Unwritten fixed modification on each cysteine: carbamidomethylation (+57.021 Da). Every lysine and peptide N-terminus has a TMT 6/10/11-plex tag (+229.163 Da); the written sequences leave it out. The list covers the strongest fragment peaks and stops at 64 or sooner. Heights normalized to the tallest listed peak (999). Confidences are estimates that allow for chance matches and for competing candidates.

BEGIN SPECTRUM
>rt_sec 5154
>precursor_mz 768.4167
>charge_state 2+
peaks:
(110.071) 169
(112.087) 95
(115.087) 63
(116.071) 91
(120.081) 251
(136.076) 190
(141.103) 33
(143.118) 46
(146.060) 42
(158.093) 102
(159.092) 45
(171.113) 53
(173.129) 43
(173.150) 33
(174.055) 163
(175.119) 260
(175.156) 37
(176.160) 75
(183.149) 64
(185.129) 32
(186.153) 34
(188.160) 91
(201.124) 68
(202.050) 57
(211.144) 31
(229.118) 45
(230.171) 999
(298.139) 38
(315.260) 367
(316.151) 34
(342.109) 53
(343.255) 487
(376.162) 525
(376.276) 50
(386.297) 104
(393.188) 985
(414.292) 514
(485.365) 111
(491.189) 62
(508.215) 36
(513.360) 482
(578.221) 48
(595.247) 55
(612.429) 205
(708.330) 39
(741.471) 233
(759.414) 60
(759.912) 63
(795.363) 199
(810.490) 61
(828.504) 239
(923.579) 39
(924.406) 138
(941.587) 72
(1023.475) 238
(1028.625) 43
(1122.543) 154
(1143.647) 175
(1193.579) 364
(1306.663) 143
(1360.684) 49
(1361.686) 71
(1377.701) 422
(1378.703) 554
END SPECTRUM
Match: LAVVESLSDW[+31.9898]R (confidence 90%)
Modified residues: dioxidation on W10
Molecular formula: C65[13C]4H111N16[15N]O22
Mass error: -0.4 ppm
Cleavages seen: 10 of 10
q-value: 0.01
Measured neutral mass: 1534.819 Da
Order taken from the database: none
What each peak is:
imm R-17	112.087
internal AV-28	143.118
y1-17	158.093
imm W	159.092
internal AV	171.113
internal SL-28	173.129
y1	175.119
internal SL	201.124
internal VE	229.118
intact tag	230.171
internal VES-18	298.139
a1	315.260
internal VES	316.151
b1	343.255
y2-17	376.162
a2	386.297
y2	393.188
b2	414.292
a3	485.365
y3-17	491.189
y3	508.215
b3	513.360
y4-17	578.221
y4	595.247
b4	612.429
y5	708.330
b5	741.471
p-18^2	759.414
p-18^2+i	759.912
y6	795.363
b6-18	810.490
b6	828.504
b7-18	923.579
y7	924.406
b7	941.587
y8	1023.475
b8	1028.625
y9	1122.543
b9	1143.647
y10	1193.579

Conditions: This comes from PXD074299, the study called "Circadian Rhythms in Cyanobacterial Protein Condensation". The sample was prepared from Synechococcus elongatus PCC 7942 = FACHB-805. Sample conditions: strain: PCC 7942; time: dawn; extract: insoluble pellet fraction. The proteins underwent trypsin digestion. Mass spectrometer: Orbitrap Fusion Lumos. Fragmentation method: HCD.